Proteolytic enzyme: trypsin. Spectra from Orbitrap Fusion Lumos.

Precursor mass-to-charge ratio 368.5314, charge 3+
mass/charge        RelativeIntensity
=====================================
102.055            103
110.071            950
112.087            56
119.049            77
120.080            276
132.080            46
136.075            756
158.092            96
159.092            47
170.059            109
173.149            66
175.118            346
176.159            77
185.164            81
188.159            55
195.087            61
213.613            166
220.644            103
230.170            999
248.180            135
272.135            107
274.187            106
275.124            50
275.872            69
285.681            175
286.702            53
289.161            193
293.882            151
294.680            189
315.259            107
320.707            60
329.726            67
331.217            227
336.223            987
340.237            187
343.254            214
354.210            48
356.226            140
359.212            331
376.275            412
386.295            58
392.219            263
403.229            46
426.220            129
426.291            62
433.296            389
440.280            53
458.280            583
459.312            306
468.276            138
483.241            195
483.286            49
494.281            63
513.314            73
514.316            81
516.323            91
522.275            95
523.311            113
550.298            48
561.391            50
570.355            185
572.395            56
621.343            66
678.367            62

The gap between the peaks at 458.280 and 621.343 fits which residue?
The two peaks differ by 163.063; this matches tyrosine (Y), residue mass 163.063.

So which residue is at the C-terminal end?
It is arginine (R).

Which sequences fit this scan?
[TMT6plex]-IDYGHNR [99%]

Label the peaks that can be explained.
110.071 (H immonium) | 112.087 (R-NH3 immonium) | 136.075 (Y immonium) | 158.092 (y1-NH3) | 175.118 (y1) | 213.613 (y3^2+) | 230.170 (whole tag) | 272.135 (y2-NH3) | 289.161 (y2) | 315.259 (a1) | 343.254 (b1) | 426.220 (y3) | 458.280 (b2) | 483.241 (y4) | 621.343 (b3) | 678.367 (b4)

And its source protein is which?
Beta-galactosidase (GLB1, O19015), residues 35 to 41; the same sequence is also encoded elsewhere (other genes: 1).